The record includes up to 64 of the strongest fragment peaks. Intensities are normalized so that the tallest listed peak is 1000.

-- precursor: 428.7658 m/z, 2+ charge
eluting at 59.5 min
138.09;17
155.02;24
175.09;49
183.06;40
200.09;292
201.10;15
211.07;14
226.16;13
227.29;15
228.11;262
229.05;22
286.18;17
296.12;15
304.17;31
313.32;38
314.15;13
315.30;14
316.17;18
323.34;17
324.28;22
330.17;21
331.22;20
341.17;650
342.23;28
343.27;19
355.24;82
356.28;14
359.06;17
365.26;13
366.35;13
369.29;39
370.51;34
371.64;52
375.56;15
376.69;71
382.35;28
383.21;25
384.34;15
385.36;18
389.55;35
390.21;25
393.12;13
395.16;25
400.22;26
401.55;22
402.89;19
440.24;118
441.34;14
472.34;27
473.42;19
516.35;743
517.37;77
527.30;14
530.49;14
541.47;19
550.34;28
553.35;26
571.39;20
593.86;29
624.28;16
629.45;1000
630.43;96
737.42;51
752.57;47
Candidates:
* NLLVLER [tentative]
* NLLVIER [tentative]
Mass alone cannot separate the I and L versions.
Neutral mass: 855.517 Da
Assignments, assuming the first: [(175.09, "y1"), (304.17, "y2"), (516.35, "y4"), (629.45, "y5"), (228.11, "b2"), (341.17, "b3"), (440.24, "b4"), (553.35, "b5"), (400.22, "y3-NH3"), (324.28, "b3-NH3"), (200.09, "a2"), (313.32, "a3"), (441.34, "b4 M+1"), (517.37, "y4 M+1"), (630.43, "y5 M+1")]

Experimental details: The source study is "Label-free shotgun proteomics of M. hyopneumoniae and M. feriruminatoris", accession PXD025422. The study's record names Mesomycoplasma hyopneumoniae 232 and Mycoplasma feriruminatoris. The digesting enzyme was trypsin. MS/MS on LTQ Orbitrap Velos, fragmentation by CID. The fragment scans are low resolution (about ±0.5 m/z).